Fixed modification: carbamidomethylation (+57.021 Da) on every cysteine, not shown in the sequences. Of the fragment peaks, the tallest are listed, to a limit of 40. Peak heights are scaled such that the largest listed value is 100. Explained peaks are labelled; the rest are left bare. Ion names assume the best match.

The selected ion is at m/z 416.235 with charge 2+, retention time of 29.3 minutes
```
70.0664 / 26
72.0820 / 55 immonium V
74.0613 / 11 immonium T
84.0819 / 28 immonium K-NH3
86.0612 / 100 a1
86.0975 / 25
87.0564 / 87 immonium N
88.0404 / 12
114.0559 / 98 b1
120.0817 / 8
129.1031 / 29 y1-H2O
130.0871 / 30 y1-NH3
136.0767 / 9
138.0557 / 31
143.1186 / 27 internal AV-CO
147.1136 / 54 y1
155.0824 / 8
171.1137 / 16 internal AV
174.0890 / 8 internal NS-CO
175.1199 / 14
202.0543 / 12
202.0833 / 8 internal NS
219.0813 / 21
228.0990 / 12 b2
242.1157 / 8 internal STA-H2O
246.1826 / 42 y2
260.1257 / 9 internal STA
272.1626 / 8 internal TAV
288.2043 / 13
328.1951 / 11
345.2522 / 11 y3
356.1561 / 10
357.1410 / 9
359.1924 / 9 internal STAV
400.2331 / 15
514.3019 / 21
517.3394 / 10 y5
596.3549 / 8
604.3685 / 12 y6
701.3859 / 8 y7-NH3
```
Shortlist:
1) (ac)-ANSTAVVK (prob. 99%)
Modifications: acetylation on the N-terminus; Theoretical neutral mass: 830.4498 Da; Explained intensity: 73%; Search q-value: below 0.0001; Protein's organism: Homo sapiens; Precursor neutral mass: 830.455 Da; Order not fixed by the main ion series: T4-A5

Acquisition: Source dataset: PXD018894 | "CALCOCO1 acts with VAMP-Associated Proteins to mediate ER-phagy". The biological material was derived from Homo sapiens. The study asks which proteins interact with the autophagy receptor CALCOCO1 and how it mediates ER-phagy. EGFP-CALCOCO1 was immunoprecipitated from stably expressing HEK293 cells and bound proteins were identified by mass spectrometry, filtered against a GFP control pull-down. Sample details: strain: Flp-In T-REx HEK293; material: cell lysate; genotype: stable expression of EGFP-CALCOCO1; treatment: bait: EGFP-CALCOCO1; extract: GFP immunoprecipitate. Proteins were cut into peptides with trypsin. Setup: Q Exactive, HCD.